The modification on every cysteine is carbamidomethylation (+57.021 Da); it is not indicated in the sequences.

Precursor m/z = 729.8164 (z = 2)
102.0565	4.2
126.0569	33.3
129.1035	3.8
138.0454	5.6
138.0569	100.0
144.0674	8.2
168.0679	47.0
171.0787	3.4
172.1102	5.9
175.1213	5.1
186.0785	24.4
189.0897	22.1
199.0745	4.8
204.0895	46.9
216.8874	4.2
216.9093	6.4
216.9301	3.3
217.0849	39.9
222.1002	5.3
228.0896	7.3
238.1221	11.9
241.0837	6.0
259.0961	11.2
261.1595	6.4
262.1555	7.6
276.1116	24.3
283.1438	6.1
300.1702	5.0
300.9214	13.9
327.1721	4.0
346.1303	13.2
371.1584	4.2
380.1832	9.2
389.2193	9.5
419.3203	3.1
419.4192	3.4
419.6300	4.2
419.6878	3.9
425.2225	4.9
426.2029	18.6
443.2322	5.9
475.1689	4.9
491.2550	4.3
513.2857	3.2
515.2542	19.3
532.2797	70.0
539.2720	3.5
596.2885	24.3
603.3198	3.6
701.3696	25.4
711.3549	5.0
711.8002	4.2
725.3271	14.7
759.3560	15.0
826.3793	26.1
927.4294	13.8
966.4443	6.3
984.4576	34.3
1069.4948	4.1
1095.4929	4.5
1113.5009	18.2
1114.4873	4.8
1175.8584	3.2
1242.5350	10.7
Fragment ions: 175.1213: y1 +R | 262.1555: y2 +S | 425.2225: y3 +Y | 539.2720: y4 +N | 596.2885: y5 +G | 725.3271: y6 +E | 826.3793: y7 +T | 927.4294: y8 +T | 984.4576: y9 +G | 1113.5009: y10 +E | 1242.5350: y11 +E | 217.0849: b2 +SE | 346.1303: b3 +E | 475.1689: b4 +E | 966.4443: y9-H2O | 1095.4929: y10-H2O | 199.0745: b2-H2O | 189.0897: a2 | 102.0565: Imm-E
Best candidate: SEEEGTTEGNYSR [confident]
Formula: C57H87N17O28
Mass error: +18.9 ppm
Intensity explained: 30%
Specificity: one end was not made by the enzyme
Residues whose order the peaks leave open: S1-E2

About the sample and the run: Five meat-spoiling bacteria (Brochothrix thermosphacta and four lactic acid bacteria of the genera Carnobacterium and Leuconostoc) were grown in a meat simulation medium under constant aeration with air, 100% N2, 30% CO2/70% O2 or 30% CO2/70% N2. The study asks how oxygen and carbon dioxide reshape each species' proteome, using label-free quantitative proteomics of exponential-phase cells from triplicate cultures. Sample conditions: material: bacterial cells; medium: meat simulation medium; time: exponential growth phase. Enzyme: trypsin. The peptide ions were fragmented by HCD; the mass spectrometer was Q Exactive HF-X.